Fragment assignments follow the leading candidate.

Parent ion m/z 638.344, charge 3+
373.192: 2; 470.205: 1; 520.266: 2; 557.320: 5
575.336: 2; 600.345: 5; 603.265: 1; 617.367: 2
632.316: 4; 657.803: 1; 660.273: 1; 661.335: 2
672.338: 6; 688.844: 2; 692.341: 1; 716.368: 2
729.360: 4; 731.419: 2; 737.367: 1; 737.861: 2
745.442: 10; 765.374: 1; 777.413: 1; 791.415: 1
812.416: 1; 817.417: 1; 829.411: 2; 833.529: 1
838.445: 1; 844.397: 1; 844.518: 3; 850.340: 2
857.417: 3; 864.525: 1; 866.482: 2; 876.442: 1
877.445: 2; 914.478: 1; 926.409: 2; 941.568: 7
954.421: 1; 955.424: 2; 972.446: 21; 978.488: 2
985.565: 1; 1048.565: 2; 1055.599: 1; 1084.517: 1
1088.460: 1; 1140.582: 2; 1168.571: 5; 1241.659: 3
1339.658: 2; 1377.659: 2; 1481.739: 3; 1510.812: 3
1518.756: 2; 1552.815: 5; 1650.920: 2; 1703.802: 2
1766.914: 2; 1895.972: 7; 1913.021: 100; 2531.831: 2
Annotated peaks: 557.320 b5, 600.345 y6-NH3, 617.367 y6, 672.338 b6, 729.360 b7, 745.442 y7, 844.518 y8, 857.417 b8, 941.568 y9, 954.421 b9-H2O, 955.424 b9-NH3, 972.446 b9, 1168.571 b11, 1241.659 y12, 1339.658 y13-NH3, 1481.739 b14, 1766.914 b17, 1913.021 precursor
ID: GRVPFN[Deamidated]GQDPVKGQVSVK (high, 98%)
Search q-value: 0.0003 | Protein: Elafin (PI3, P19957) | Location: 37-54 | Species: Homo sapiens | Neutral mass: 1912.010 Da

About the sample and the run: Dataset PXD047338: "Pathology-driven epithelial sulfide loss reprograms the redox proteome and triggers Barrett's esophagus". Organism of origin: Homo sapiens. The sample: material: esophageal biopsy. The proteins had been digested by trypsin. For these measurements the instrument was timsTOF Pro 2.